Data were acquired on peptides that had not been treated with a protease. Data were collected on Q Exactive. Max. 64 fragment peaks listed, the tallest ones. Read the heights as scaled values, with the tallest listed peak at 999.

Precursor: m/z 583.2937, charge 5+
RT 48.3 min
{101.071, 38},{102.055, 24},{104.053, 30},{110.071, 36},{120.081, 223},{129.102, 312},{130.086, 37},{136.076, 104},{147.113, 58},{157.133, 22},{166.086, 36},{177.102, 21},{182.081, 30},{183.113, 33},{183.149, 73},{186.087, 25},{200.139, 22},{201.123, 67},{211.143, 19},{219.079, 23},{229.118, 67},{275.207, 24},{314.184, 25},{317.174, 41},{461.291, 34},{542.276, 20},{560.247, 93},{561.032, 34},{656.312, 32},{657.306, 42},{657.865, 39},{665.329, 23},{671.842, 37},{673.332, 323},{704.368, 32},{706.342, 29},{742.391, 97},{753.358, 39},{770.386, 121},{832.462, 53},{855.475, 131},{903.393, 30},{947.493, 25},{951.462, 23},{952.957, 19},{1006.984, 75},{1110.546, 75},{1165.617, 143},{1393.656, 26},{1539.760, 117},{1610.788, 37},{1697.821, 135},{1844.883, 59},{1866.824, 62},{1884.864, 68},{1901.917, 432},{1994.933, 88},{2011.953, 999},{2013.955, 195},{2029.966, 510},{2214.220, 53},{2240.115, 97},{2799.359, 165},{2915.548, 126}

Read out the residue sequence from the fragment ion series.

Precursor m/z 583.2937 at 5+ works out to 2911.432 Da neutral mass.

y series, read from the C-terminus, starting from water plus a proton (19.018):
y1 147.113: +128.095 = K
y2 275.207: +128.094 = K
y3 461.291: +186.084 = W
y5 704.368: +243.077 = a mass that would fit D + Q, or E + N
y6 832.462: +128.094 = K
y7 947.493: +115.031 = D
y8 1110.546: +163.053 = Y
y ion 1539.760: +429.214 = a stretch that the mass alone does not identify
y ion 1610.788: +71.028 = A
y ion 1697.821: +87.033 = S
y ion 1844.883: +147.062 = F
y ion 1901.917: +57.034 = G
y ion 2029.966: +128.049 = Q
y ion 2240.115: +210.149 = a mass that would fit L/I + P
y ion 2799.359: +559.244 = a stretch that the mass alone does not identify
Whole peptide (MH+) minus the last y ion: 113.08 = L/I

Take a proton (1.007) as the start and read the b series from the N-terminus:
b2 229.118: +228.111 = a mass that would fit D + L/I, or E + V, or M + P
b ion 673.332: +444.214 = a stretch that the mass alone does not identify
b ion 770.386: +97.054 = P

Across the two ladders, b 229.118 to the complement of y 2799.359: 115.03 = D
Across the two ladders, b 770.386 to the complement of y 2029.966: 113.09 = L/I

Together the steps give LD<444.214>PLQGFSA<429.214>YDK<243.077>WKK, with each open stretch written as its mass. I and L are not distinguished.

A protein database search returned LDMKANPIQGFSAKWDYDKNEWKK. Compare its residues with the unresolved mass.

Gap 444.214 -> MKAN (444.215)
Gap 429.214 -> KWD (429.201)
Gap 243.077 -> NE (243.086)
Its calculated mass is 2911.433 Da, and the precursor gives 2911.432.

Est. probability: 99%
Peak identities:
- 101.071: immonium Q
- 102.055: immonium E
- 104.053: immonium M
- 120.081: immonium F
- 129.102: y1-H2O
- 130.086: y1-NH3
- 136.076: immonium Y
- 147.113: y1
- 183.149: internal PI-CO
- 186.087: internal AN
- 200.139: internal KA
- 201.123: a2
- 211.143: internal PI
- 229.118: b2
- 275.207: y2
- 314.184: internal KAN
- 461.291: y3
- 656.312: b6-NH3
- 673.332: b6
- 704.368: y5
- 706.342: y10++
- 742.391: b14-H2O++
- 753.358: b7-NH3
- 770.386: b7
- 832.462: y6
- 947.493: y7
- 951.462: y15++
- 1006.984: y16-NH3++
- 1110.546: y8
- 1393.656: y10-H2O
- 1539.760: y11
- 1610.788: y12
- 1697.821: y13
- 1844.883: y14
- 1884.864: y15-NH3
- 1901.917: y15
- 2011.953: y16-H2O
- 2029.966: y16
- 2240.115: y18
- 2799.359: y23